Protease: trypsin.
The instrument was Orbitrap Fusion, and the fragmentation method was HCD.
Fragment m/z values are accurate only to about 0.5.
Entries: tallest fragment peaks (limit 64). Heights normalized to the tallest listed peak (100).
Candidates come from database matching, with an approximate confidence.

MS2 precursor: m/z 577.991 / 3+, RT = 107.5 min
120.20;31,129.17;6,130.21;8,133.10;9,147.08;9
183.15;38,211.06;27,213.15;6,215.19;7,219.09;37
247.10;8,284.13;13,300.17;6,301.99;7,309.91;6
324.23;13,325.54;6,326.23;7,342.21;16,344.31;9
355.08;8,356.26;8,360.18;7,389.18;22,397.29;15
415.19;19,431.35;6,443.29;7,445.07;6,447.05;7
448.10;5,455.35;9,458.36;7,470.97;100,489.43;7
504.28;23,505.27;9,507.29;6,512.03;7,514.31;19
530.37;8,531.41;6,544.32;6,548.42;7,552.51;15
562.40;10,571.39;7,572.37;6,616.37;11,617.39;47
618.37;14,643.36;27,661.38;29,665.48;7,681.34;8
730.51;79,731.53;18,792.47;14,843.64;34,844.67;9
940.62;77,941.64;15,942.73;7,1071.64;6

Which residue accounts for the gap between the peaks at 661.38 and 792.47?
Peak-to-peak difference 131.09; matches methionine (M), residue mass 131.04.

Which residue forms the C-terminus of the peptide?
That is lysine (K).

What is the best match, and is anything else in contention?
FVAETLMPLILDLEK
Reliability: very high, 99%

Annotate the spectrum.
{"y1": 147.08, "y3": 389.18, "y4": 504.28, "y5": 617.39, "y6": 730.51, "y7": 843.64, "y8": 940.62, "y8^2+": 470.97, "y9": 1071.64, "b2": 247.10, "b5": 548.42, "b6": 661.38, "b7": 792.47, "y1-H2O": 129.17, "b3-H2O": 300.17, "b5-H2O": 530.37, "a2": 219.09, "b6-H2O or y11^2+": 643.36, "imm. F": 120.20, "y4 13C": 505.27, "y5 13C": 618.37, "y6 13C": 731.53, "y7 13C": 844.67, "y8 13C": 941.64}

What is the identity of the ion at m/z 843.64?
m/z 843.64: y7, the last 7 residues (LILDLEK), charge 1+.